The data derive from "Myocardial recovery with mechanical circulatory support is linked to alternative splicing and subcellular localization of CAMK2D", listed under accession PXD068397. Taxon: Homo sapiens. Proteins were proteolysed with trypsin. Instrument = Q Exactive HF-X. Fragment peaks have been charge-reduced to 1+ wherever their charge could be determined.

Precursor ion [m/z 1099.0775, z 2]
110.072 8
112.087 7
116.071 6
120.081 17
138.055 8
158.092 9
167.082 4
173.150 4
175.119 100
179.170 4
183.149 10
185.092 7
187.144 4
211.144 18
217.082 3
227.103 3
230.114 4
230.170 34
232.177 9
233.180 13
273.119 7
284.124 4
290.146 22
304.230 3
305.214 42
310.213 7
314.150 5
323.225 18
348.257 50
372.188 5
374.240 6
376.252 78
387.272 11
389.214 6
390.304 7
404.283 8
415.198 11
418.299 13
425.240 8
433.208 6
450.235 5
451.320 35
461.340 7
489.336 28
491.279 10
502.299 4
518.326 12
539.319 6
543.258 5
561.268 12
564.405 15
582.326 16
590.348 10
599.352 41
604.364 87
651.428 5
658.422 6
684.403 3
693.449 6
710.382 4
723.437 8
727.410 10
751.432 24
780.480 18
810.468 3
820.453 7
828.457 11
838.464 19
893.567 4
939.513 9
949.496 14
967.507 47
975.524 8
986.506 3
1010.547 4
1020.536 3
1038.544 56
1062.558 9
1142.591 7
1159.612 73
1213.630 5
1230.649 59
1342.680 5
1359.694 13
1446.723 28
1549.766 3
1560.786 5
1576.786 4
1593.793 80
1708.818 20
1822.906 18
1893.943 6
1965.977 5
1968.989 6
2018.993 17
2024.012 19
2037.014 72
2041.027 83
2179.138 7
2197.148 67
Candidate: [+304.2071]-ALDFSEAPSFTQPLVN[+0.9840]R (almost certain)
Monoisotopic mass: 2196.1387 Da
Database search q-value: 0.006
Organism: Homo sapiens
Neutral mass: 2196.140 Da
Order not shown by the fragments: none
Interpreted peaks: 112.087 immonium R-NH3, 120.081 immonium F, 158.092 y(1)-NH3+, 167.082 int(PS-H2O), 175.119 y(1)+, 183.149 int(PL-CO), 185.092 int(PS), 211.144 int(PL), 217.082 int(SE), 230.114 int(TQ), 273.119 y(2)-NH3+, 290.146 y(2)+, 305.214 tag ion, 310.213 int(PLV), 348.257 a(1)+, 372.188 y(3)-NH3+, 376.252 b(1)+, 389.214 y(3)+, 425.240 int(PLVN[+0.9840]), 433.208 int(PSFT), 461.340 a(2)+, 489.336 b(2)+, 502.299 y(4)+, 561.268 int(PSFTQ), 582.326 y(5)-NH3+, 599.352 y(5)+, 604.364 b(3)+, 710.382 y(6)-NH3+, 723.437 a(4)+, 727.410 y(6)+, 751.432 b(4)+, 810.468 a(5)+, 820.453 b(5)-H2O+, 828.457 y(7)+, 838.464 b(5)+, 939.513 a(6)+, 949.496 b(6)-H2O+, 967.507 b(6)+, 975.524 y(8)+, 1010.547 a(7)+, 1020.536 b(7)-H2O+, 1038.544 b(7)+, 1062.558 y(9)+, 1142.591 y(10)-NH3+, 1159.612 y(10)+, 1213.630 y(11)-NH3+, 1230.649 y(11)+, 1359.694 y(12)+, 1446.723 y(13)+, 1593.793 y(14)+, 1708.818 y(15)+, 2197.148 prec+